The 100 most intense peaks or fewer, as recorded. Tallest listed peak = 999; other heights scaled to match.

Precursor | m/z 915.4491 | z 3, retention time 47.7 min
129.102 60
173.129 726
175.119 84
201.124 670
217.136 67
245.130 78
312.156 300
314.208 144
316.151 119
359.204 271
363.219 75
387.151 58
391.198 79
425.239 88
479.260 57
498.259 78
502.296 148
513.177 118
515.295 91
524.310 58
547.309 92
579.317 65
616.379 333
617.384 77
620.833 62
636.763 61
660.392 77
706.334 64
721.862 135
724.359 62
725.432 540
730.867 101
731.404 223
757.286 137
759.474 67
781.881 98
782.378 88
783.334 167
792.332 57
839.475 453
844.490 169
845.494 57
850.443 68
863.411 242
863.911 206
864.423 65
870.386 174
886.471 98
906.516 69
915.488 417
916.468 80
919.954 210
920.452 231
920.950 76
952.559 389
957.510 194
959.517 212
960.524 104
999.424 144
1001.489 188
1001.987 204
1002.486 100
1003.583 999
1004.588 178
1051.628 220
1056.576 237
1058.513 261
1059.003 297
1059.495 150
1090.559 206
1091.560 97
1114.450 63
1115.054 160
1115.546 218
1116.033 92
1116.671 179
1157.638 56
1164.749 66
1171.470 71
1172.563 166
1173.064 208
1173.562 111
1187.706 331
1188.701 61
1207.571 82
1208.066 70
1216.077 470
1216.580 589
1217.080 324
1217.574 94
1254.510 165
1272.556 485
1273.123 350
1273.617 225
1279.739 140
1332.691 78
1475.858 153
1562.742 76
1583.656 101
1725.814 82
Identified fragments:
mz,ion
173.129,a(2)+
175.119,y(1)+
201.124,b(2)+
314.208,b(3)+
316.151,int(LSD)
391.198,int(LNY)
498.259,b(5)-H2O+
616.379,y(6)+
617.384,y(6)+ 13C
724.359,y(13)++
731.404,y(7)+
781.881,y(14)++
782.378,y(14)++ 13C
844.490,y(8)+
845.494,y(8)+ 13C
863.411,y(15)++
863.911,y(15)++ 13C
919.954,y(16)++
920.452,y(16)++ 13C
920.950,y(16)++ 13C2
959.517,y(9)+
960.524,y(9)+ 13C
1001.489,y(17)++
1001.987,y(17)++ 13C
1002.486,y(17)++ 13C2
1058.513,y(18)++
1090.559,y(10)+
1091.560,y(10)+ 13C
1115.054,y(19)++
1172.563,y(20)++
1173.064,y(20)++ 13C
1173.562,y(20)++ 13C2
1207.571,y(21)-NH3++
1208.066,y(21)-NH3++ 13C
1216.077,y(21)++
1216.580,y(21)++ 13C
1217.080,y(21)++ 13C2
1217.574,y(21)++ 13C3
1332.691,y(12)+
1562.742,y(14)+
1725.814,y(15)+
Putative peptide: SLLSDLNYLYDDNKMDIDGTALVR
Confidence in the match: 90%
PTMs: none; Chemical formula: C119H190N30O42S; Theoretical neutral mass: 2743.3375 Da; Precursor error: -4.4 ppm; Intensity explained: 44%; Cleavages seen: 17 of 23; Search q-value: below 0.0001; Taxon: Cellulophaga lytica; Order taken from the database: S1-L2, N13-K14, G19-V23
Looks chimeric with: MLGKVDELAVTTDSVAIPFVLGETIK (3+, m/z 916.17): b(2)+ 245.130, y(5)+ 547.309, y(6)+ 660.392, b(8)+ 886.471, b(9)+ 957.510, y(9)+ 1003.583, b(10)+ 1056.576, y(10)+ 1116.671, y(11)+ 1187.706

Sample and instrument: The study covers Cellulophaga lytica and Pseudosulfitobacter pseudonitzschiae. Sample details: material: cells from agar colonies; medium: RMAR agar (1.2% agar). Proteins were proteolysed with trypsin. Instrument: Orbitrap Exploris 480, HCD.